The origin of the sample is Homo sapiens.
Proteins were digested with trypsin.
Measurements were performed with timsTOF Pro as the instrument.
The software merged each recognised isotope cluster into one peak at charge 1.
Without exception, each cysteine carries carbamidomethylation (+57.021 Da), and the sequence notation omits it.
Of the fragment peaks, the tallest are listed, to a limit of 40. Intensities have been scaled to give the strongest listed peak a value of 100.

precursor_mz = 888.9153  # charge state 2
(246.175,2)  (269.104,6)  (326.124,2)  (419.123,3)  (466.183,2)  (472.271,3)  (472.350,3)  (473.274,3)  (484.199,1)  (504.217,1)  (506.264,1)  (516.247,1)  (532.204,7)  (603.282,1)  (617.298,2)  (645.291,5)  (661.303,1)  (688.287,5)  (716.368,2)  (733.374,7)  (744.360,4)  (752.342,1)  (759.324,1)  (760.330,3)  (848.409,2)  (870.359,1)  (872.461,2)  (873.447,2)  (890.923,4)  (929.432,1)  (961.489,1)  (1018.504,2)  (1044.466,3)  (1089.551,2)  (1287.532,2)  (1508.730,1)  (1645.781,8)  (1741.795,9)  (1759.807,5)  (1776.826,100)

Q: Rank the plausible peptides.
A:
#1 MHGGTGFAGIDSSSPEVK (confidence 0.99)

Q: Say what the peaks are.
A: 269.104 is b2, 326.124 is b3, 466.183 is b5-H2O, 472.271 is y4, 484.199 is b5, 688.287 is b7, 733.374 is y7, 759.324 is b8, 848.409 is y8, 929.432 is b10, 961.489 is y9, 1018.504 is y10, 1044.466 is b11, 1089.551 is y11, 1287.532 is b14-H2O, 1508.730 is y16, 1645.781 is y17, 1776.826 is precursor

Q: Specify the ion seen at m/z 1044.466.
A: The ion at m/z 1044.466 is b11, corresponding to the first 11 residues (MHGGTGFAGID), charge 1+.